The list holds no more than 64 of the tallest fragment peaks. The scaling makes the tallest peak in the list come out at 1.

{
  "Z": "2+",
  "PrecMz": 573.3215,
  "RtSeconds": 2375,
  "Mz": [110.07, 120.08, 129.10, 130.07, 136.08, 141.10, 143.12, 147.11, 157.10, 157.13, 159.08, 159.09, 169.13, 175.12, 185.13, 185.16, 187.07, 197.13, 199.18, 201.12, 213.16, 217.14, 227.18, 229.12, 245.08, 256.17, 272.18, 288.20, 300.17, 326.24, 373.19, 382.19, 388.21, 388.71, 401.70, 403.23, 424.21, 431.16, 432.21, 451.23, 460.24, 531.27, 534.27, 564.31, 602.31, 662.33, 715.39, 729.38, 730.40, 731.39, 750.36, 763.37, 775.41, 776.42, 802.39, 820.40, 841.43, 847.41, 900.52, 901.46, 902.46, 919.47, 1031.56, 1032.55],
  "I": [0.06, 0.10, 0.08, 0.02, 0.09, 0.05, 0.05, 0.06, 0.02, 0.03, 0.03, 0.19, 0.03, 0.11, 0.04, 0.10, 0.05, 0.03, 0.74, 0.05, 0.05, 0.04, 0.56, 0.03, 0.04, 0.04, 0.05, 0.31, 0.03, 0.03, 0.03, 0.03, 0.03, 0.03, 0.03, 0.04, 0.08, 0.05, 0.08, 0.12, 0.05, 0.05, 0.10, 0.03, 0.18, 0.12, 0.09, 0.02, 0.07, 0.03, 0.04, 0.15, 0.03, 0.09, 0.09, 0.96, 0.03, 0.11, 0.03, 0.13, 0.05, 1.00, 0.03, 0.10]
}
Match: LLVGTQMDLR
Est. probability: 99%
Other contenders: none close
Modifications: none; Formula: C49H88N14O15S; Cleavages seen: 9 of 9; Observed mass: 1144.628 Da; Specificity: one end was not made by the enzyme; Order taken from the database: none
What each peak is: 129.10 = internal-VG-28, 157.10 = internal-VG, 159.08 = internal-GT, 175.12 = y1, 185.16 = internal-LV-28, 199.18 = a2, 201.12 = internal-DL-28, 213.16 = internal-LV, 227.18 = b2, 229.12 = internal-DL, 288.20 = y2, 326.24 = b3, 373.19 = y6-18^2+, 382.19 = y6^2+, 401.70 = y7-18^2+, 403.23 = y3, 451.23 = y8-18^2+, 460.24 = y8^2+, 534.27 = y4, 662.33 = y5, 763.37 = y6, 802.39 = y7-18, 820.40 = y7, 901.46 = y8-18, 919.47 = y8, 1032.55 = y9

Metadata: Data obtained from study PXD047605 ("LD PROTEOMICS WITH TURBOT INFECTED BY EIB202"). The sample was prepared from Scophthalmus maximus. The sample: material: liver lipid droplets; time: 48 hours post-injection; treatment: PBS injection (control). Protein digestion was performed with trypsin. Precursors were fragmented using HCD; instrument: Q Exactive HF.